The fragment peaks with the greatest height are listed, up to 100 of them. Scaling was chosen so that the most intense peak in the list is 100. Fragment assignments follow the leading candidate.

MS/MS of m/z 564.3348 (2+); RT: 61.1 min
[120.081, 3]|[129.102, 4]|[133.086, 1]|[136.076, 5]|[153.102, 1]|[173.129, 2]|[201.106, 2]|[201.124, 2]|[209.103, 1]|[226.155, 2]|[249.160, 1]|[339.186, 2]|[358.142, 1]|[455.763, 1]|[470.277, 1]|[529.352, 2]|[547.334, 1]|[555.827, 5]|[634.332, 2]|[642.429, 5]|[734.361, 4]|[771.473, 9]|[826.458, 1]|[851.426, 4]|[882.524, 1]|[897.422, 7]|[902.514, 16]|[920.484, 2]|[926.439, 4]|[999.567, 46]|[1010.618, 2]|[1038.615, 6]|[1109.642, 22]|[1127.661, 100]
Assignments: 1127.661 precursor; 999.567 y9; 902.514 y8; 771.473 y7; 1038.615 b9; 555.827 precursor-NH3^2+; 642.429 y6; 226.155 b2; 1010.618 a9; 529.352 y5; 339.186 b3-H2O; 470.277 b8^2+; 358.142 internal-PME; 826.458 b7
Sequences that fit:
- KPMEIARIVA [near certain]
Mods: none; Formula: C50H90N14O13S; Calculated mass: 1126.6533 Da; Precursor error: +1.6 ppm; Explained intensity: 74%; Bond coverage: 8 of 9; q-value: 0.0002

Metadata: The sample comes from Homo sapiens. Recorded for this sample: material: primary tumor tissue (colon); clinical group: colorectal adenocarcinoma; extract: HLA class I peptides (W6/32 immunoprecipitation). The peptides were analyzed without enzymatic digestion. Which instrument? Orbitrap Ascend.